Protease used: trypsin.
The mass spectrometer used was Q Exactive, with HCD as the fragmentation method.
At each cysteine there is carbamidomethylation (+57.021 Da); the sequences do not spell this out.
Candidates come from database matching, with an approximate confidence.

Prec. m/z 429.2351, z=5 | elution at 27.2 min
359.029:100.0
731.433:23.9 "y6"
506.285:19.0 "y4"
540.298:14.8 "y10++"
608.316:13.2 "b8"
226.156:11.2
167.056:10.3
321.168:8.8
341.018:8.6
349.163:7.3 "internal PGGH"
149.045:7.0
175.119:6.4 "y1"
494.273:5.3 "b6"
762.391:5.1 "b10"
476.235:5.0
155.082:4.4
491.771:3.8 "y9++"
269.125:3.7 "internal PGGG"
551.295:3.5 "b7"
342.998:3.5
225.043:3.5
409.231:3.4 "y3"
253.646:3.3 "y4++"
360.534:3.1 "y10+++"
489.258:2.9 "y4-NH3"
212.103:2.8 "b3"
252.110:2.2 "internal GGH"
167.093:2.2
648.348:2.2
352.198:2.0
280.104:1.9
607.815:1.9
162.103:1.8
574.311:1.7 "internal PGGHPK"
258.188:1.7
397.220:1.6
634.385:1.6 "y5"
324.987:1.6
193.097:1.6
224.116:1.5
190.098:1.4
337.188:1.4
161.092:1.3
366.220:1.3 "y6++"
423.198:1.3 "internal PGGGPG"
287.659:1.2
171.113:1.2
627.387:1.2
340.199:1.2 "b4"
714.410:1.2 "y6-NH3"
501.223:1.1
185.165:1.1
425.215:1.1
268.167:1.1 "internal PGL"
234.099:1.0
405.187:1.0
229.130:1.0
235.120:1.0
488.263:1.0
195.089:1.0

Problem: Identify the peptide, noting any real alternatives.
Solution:
1. GGPKPGGGPGLSTPGGHPKPPHR (prob. 99%)

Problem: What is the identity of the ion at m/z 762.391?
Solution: The signal at m/z 762.391 is annotated b10: the first 10 residues (GGPKPGGGPG), charge 1+.